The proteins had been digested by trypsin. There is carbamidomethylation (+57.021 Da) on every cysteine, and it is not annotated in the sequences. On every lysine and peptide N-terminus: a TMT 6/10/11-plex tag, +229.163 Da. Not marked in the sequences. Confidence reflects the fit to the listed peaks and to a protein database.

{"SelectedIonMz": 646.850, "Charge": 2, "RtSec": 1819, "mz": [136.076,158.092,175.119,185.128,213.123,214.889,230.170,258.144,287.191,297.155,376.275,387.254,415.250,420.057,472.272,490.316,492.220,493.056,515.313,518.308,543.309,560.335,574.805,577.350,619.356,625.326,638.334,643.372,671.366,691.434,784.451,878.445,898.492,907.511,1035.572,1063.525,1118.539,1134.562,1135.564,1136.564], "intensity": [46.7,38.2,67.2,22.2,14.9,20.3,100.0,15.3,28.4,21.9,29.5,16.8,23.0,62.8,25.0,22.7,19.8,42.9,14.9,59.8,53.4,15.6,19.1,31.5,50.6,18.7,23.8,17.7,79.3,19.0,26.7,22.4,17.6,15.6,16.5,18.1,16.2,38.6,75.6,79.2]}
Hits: {"GQGAQLNGYR": "confident, 99%"}
Elemental formula: C52[13C]4H90N17[15N]O17
Monoisotopic mass: 1291.6836 Da
Matched intensity: 46%
Bonds covered: 8 of 9
Measured neutral mass: 1291.685 Da
Order not fixed by the main ion series: G8-Y9
Annotation:
230.170: tag ion
671.366: b5
175.119: y1
543.309: b4
136.076: imm Y
158.092: y1-NH3
287.191: b1
784.451: b6
472.272: b3
638.334: prec-NH3++
415.250: b2
878.445: y8
492.220: y4-NH3
643.372: a5
898.492: b7
387.254: a2
515.313: a4